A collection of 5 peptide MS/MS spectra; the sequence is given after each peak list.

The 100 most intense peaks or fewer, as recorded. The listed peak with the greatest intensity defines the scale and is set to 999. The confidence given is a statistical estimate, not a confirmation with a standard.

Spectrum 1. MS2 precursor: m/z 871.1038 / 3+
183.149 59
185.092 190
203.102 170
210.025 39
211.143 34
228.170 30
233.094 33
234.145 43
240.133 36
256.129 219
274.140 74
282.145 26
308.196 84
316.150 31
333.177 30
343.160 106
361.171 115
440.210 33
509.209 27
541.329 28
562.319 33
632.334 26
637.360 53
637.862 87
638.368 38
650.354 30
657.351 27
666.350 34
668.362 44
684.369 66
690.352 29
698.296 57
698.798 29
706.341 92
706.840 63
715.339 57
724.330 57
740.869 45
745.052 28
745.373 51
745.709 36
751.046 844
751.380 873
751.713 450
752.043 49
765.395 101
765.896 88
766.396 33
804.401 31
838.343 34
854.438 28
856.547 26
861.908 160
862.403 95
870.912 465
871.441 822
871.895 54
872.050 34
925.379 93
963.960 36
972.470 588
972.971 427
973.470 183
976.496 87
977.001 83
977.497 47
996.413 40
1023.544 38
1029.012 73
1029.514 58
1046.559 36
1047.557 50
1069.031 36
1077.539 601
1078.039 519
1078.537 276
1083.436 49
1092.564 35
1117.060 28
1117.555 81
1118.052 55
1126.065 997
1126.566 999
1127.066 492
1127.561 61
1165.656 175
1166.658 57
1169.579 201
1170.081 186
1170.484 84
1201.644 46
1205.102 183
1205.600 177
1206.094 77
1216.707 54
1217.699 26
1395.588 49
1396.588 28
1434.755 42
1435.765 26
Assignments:
m/z 183.149: int PI-CO
m/z 185.092: b2-H2O
m/z 203.102: b2
m/z 211.143: int PI
m/z 256.129: b3-H2O
m/z 274.140: b3
m/z 282.145: int SPP
m/z 308.196: int PPI
m/z 333.177: a4
m/z 343.160: b4-H2O
m/z 361.171: b4
m/z 440.210: b5-H2O
m/z 509.209: y4
m/z 650.354: b7-H2O
m/z 668.362: b7
m/z 698.296: y13²⁺
m/z 698.798: y13²⁺ M+1
m/z 838.343: y7
m/z 925.379: y8
m/z 963.960: y18-NH3²⁺
m/z 972.470: y18²⁺
m/z 972.971: y18²⁺ M+1
m/z 973.470: y18²⁺ M+2
m/z 996.413: y9
m/z 1029.012: y19²⁺
m/z 1029.514: y19²⁺ M+1
m/z 1069.031: y20-NH3²⁺
m/z 1077.539: y20²⁺
m/z 1078.039: y20²⁺ M+1
m/z 1078.537: y20²⁺ M+2
m/z 1083.436: y10
m/z 1117.060: y21-H2O²⁺
m/z 1117.555: y21-NH3²⁺
m/z 1118.052: y21-NH3²⁺ M+1
m/z 1126.065: y21²⁺
m/z 1126.566: y21²⁺ M+1
m/z 1127.066: y21²⁺ M+2
m/z 1127.561: y21²⁺ M+3
m/z 1169.579: y22²⁺
m/z 1170.081: y22²⁺ M+1
m/z 1170.484: y11
m/z 1205.102: y23²⁺
m/z 1205.600: y23²⁺ M+1
m/z 1206.094: y23²⁺ M+2
m/z 1216.707: b12
m/z 1217.699: b12 M+1
m/z 1395.588: y13
m/z 1396.588: y13 M+1
Sequence: TTASPPIPVRPVPQSSASNSQC[+57.0215]SSR
ID confidence: secure
Calculated mass: 2610.2820 Da; Measured neutral mass: 2610.290 Da; Order taken from the database: P8-V12, P13-Q14, N19-Q21, C22-R25

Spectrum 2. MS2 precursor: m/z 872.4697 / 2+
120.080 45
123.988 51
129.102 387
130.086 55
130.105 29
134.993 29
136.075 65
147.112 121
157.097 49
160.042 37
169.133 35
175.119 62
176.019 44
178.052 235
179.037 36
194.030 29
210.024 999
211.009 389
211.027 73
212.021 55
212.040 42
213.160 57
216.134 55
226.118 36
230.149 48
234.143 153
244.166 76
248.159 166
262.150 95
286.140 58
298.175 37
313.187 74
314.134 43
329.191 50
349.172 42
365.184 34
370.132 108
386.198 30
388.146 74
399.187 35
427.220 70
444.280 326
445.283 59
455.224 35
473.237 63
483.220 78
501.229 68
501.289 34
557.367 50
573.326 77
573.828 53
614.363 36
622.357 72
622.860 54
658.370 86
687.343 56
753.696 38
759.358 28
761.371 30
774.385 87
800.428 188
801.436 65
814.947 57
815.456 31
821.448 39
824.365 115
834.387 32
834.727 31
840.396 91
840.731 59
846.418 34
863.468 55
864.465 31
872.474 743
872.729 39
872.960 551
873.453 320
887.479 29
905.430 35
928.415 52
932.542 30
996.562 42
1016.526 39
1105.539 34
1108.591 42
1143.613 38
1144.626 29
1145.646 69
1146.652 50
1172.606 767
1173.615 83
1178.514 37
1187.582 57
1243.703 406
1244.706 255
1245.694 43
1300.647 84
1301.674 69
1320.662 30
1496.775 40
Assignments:
m/z 129.102: y1-H2O
m/z 130.086: y1-NH3
m/z 130.105: y1-H2O M+1
m/z 147.112: y1
m/z 230.149: y2-H2O
m/z 248.159: y2
m/z 298.175: int LPS
m/z 313.187: int PSK
m/z 370.132: b5-H2O
m/z 388.146: b5
m/z 444.280: y4
m/z 445.283: y4 M+1
m/z 473.237: a6
m/z 483.220: b6-H2O
m/z 501.229: b6
m/z 557.367: y5
m/z 622.357: y11²⁺
m/z 622.860: y11²⁺ M+1
m/z 687.343: int PSKTC[+57.0215]I
m/z 814.947: y16²⁺
m/z 815.456: y16²⁺ M+1
m/z 863.468: p-H2O²⁺
m/z 872.474: p²⁺
m/z 1187.582: b12
m/z 1243.703: y11
m/z 1244.706: y11 M+1
m/z 1245.694: y11 M+2
m/z 1300.647: b13
m/z 1496.775: b15
Sequence: DGGTGLPSKTC[+57.0215]ILPVTK
ID confidence: secure
Calculated mass: 1742.9237 Da; Measured neutral mass: 1742.925 Da; Order taken from the database: G2-G5, P7-I12, P14-V15

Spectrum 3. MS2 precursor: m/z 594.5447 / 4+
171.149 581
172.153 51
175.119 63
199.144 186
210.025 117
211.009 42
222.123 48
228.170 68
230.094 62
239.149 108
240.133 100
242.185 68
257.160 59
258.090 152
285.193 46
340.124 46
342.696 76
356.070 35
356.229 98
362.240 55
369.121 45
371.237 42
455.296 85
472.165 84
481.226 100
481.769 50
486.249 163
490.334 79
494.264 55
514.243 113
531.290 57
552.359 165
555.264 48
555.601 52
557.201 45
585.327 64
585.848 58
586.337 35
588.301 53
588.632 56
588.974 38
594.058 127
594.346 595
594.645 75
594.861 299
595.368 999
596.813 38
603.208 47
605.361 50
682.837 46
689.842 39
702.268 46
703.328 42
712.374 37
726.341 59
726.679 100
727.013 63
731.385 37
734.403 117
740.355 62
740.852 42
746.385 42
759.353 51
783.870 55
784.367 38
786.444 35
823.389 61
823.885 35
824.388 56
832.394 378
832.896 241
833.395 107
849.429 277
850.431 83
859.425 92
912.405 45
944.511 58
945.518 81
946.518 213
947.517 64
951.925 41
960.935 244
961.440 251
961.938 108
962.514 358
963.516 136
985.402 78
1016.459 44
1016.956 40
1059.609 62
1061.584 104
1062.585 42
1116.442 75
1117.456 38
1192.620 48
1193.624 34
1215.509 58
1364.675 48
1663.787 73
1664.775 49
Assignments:
m/z 171.149: a2
m/z 172.153: a2 M+1
m/z 199.144: b2
m/z 228.170: int VK
m/z 230.094: int PC[+57.0215]-CO
m/z 257.160: int KQ
m/z 258.090: int PC[+57.0215]
m/z 356.229: int VKQ
m/z 362.240: y3
m/z 455.296: b4
m/z 472.165: int PSDGD
m/z 490.334: y4
m/z 514.243: int KQPC[+57.0215]
m/z 531.290: y9²⁺
m/z 555.264: y15³⁺
m/z 555.601: y15³⁺ M+1
m/z 557.201: int PC[+57.0215]PSD
m/z 588.301: y10-NH3²⁺
m/z 596.813: y10²⁺
m/z 603.208: int PSDGDM
m/z 605.361: y5
m/z 682.837: y12²⁺
m/z 712.374: b6
m/z 726.341: y19³⁺
m/z 726.679: y19³⁺ M+1
m/z 727.013: y19³⁺ M+2
m/z 734.403: y6
m/z 740.355: y13²⁺
m/z 740.852: y13²⁺ M+1
m/z 783.870: y14²⁺
m/z 784.367: y14²⁺ M+1
m/z 823.389: y15-H2O²⁺
m/z 823.885: y15-H2O²⁺ M+1
m/z 824.388: y15-H2O²⁺ M+2
m/z 832.394: y15²⁺
m/z 832.896: y15²⁺ M+1
m/z 833.395: y15²⁺ M+2
m/z 849.429: y7
m/z 850.431: y7 M+1
m/z 912.405: y16²⁺
m/z 944.511: y8-H2O
m/z 951.925: y17-H2O²⁺
m/z 960.935: y17²⁺
m/z 961.440: y17²⁺ M+1
m/z 961.938: y17²⁺ M+2
m/z 962.514: y8
m/z 963.516: y8 M+1
m/z 1016.459: y18-NH3²⁺
m/z 1016.956: y18-NH3²⁺ M+1
m/z 1061.584: y9
m/z 1062.585: y9 M+1
m/z 1192.620: y10
m/z 1193.624: y10 M+1
m/z 1364.675: y12
m/z 1663.787: y15
m/z 1664.775: y15 M+1
Sequence: VVKQPC[+57.0215]PSDGDMVIDEDKSKK
ID confidence: secure
Calculated mass: 2374.1508 Da; Measured neutral mass: 2374.150 Da; Order taken from the database: K3-Q4, G10-D11, S19-K21

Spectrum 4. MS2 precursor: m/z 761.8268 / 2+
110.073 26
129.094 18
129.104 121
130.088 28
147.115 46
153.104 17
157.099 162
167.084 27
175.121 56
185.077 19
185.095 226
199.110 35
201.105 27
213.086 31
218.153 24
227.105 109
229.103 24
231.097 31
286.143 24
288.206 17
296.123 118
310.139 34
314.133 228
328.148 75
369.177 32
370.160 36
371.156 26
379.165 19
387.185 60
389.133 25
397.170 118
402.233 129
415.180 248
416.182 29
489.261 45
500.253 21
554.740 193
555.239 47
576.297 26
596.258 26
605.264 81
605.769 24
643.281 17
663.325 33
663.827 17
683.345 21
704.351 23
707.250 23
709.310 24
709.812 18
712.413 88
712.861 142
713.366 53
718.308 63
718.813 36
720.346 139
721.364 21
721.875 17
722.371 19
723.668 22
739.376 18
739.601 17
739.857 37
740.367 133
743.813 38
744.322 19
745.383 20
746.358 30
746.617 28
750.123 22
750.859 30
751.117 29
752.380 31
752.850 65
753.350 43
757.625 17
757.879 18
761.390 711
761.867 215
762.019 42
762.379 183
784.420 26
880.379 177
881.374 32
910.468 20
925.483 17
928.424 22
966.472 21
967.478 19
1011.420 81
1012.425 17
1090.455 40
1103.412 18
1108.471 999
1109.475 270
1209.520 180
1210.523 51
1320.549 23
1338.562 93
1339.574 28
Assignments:
m/z 129.104: y1-H2O
m/z 130.088: y1-NH3
m/z 147.115: y1
m/z 157.099: a2
m/z 167.084: b2-H2O
m/z 185.095: b2
m/z 199.110: int TP
m/z 201.105: int PM-CO
m/z 213.086: int ET-H2O
m/z 218.153: y2
m/z 227.105: int PE
m/z 229.103: int PM
m/z 231.097: int ET
m/z 296.123: b3-H2O
m/z 310.139: int PET-H2O
m/z 314.133: b3
m/z 328.148: int PET
m/z 387.185: a4
m/z 389.133: int PMC[+57.0215]
m/z 397.170: b4-H2O
m/z 402.233: y4
m/z 415.180: b4
m/z 416.182: b4 M+1
m/z 489.261: y5
m/z 554.740: y11²⁺
m/z 555.239: y11²⁺ M+1
m/z 576.297: y6
m/z 596.258: y12-H2O²⁺
m/z 605.264: y12²⁺
m/z 605.769: y12²⁺ M+1
m/z 643.281: b6
m/z 663.325: y7
m/z 709.310: y14-H2O²⁺
m/z 709.812: y14-H2O²⁺ M+1
m/z 718.308: y14²⁺
m/z 718.813: y14²⁺ M+1
m/z 720.346: y8
m/z 880.379: y9
m/z 881.374: y9 M+1
m/z 1011.420: y10
m/z 1012.425: y10 M+1
m/z 1090.455: y11-H2O
m/z 1103.412: b11-H2O
m/z 1108.471: y11
m/z 1109.475: y11 M+1
m/z 1209.520: y12
m/z 1210.523: y12 M+1
m/z 1320.549: y13-H2O
m/z 1338.562: y13
m/z 1339.574: y13 M+1
Sequence: SPETPMC[+57.0215]GSSSPSAK
ID confidence: secure
Calculated mass: 1521.6439 Da; Measured neutral mass: 1521.639 Da; Order taken from the database: P12-S13

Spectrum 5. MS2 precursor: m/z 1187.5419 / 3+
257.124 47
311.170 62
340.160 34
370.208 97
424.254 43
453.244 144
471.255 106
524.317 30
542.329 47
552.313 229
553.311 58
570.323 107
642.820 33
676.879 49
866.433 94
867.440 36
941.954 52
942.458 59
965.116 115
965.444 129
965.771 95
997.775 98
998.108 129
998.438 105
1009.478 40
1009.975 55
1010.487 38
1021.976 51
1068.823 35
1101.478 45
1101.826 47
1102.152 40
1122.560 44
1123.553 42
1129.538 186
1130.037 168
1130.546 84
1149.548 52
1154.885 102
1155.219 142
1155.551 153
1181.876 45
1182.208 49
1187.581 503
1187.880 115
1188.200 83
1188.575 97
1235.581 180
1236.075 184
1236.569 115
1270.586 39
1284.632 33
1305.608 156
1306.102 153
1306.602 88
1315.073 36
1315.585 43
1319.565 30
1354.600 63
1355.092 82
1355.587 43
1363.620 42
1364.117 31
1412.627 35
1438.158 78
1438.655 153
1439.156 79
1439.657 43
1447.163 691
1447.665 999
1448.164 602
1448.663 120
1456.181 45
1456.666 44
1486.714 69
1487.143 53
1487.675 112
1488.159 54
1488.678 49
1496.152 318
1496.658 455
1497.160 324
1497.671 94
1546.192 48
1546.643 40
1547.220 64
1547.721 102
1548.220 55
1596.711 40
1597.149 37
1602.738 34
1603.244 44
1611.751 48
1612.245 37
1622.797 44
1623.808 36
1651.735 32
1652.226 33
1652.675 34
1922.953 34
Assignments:
m/z 257.124: int QQ
m/z 370.208: b3
m/z 453.244: b4-H2O
m/z 471.255: b4
m/z 542.329: a5
m/z 552.313: b5-H2O
m/z 553.311: b5-H2O M+1
m/z 570.323: b5
m/z 642.820: y10²⁺
m/z 866.433: y7
m/z 867.440: y7 M+1
m/z 941.954: y15²⁺
m/z 942.458: y15²⁺ M+1
m/z 1021.976: y16²⁺
m/z 1129.538: y18²⁺
m/z 1130.037: y18²⁺ M+1
m/z 1130.546: y18²⁺ M+2
m/z 1154.885: p-H3PO4³⁺
m/z 1155.219: p-H3PO4³⁺ M+1
m/z 1155.551: p-H3PO4³⁺ M+2
m/z 1235.581: y20²⁺
m/z 1236.075: y20²⁺ M+1
m/z 1236.569: y20²⁺ M+2
m/z 1284.632: y10
m/z 1305.608: y22-H3PO4²⁺
m/z 1306.102: y22-H3PO4²⁺ M+1
m/z 1306.602: y22-H3PO4²⁺ M+2
m/z 1354.600: y22²⁺
m/z 1355.092: y22²⁺ M+1
m/z 1355.587: y22²⁺ M+2
m/z 1447.163: y25-H3PO4²⁺
m/z 1447.665: y25-H3PO4²⁺ M+1
m/z 1448.164: y25-H3PO4²⁺ M+2
m/z 1448.663: y25-H3PO4²⁺ M+3
m/z 1487.143: y25-H2O²⁺
m/z 1496.152: y25²⁺
m/z 1496.658: y25²⁺ M+1
m/z 1497.160: y25²⁺ M+2
m/z 1497.671: y25²⁺ M+3
m/z 1547.220: y27-H3PO4²⁺
m/z 1547.721: y27-H3PO4²⁺ M+1
m/z 1548.220: y27-H3PO4²⁺ M+2
m/z 1651.735: y28-NH3²⁺
m/z 1652.226: y28-NH3²⁺ M+1
Sequence: LQQTVPADAS[+79.9663]PDSKC[+57.0215]PIC[+57.0215]LDRFDNVSYLDR
ID confidence: probable
Calculated mass: 3559.6113 Da; Measured neutral mass: 3559.604 Da; Order taken from the database: L1-Q3, P6-D8, A9-S10, P11-D12, S13-K14, P16-D20, R21-D23, N24-R30

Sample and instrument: The sample under study is from Mus musculus. Which instrument? Q Exactive Plus.